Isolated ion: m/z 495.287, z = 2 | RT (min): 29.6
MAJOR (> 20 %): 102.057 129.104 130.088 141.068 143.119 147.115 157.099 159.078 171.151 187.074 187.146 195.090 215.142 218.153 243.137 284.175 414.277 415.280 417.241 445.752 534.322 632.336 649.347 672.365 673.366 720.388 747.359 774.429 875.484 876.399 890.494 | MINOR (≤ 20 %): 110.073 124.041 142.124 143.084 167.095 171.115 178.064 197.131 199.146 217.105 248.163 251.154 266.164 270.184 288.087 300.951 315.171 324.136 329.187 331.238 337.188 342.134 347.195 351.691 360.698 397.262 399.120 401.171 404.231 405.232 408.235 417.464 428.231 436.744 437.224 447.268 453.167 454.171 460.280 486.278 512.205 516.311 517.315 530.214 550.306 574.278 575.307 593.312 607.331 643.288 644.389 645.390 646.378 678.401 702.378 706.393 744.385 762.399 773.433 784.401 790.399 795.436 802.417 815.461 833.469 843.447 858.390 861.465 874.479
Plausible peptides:
1. VGLADHLHK - almost certain, 99%
Explained intensity: 33% | Bond coverage: 8 of 8 | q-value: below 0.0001 | Taxon: Leuconostoc gelidum | Measured neutral mass: 988.559 Da | Stretches of unproven order: none
Peak labels:
imm. H 110.073
a2 129.104
y1-17 130.088
y1 147.115
b2 157.099
y2-18 266.164
b3 270.184
y2 284.175
int(ADH) 324.136
y6-18(2+) 351.691
y6(2+) 360.698
y3 397.262
y7-18(2+) 408.235
y7(2+) 417.241
y8-18(2+) 436.744
y8(2+) 445.752
prec-18(2+) 486.278
y4-18 516.311
y4 534.322
b6-18 575.307
b6 593.312
y5 649.347
a7 678.401
y6-18 702.378
b7 706.393
y6 720.388
y7-18 815.461
y7 833.469
y8 890.494
Apparently also in the isolation window: IEDGDIEAK [z=2] - y2 218.153, b2 243.137, y3 347.195, y4 460.280, b5 530.214, y6 632.336, y7 747.359

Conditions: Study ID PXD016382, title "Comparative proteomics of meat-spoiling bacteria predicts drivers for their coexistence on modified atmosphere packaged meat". Experimental condition: material: bacterial cells; medium: meat simulation medium; time: exponential growth phase. Digestion: trypsin. The fragmentation method was HCD, and the measurements were made on Q Exactive HF-X.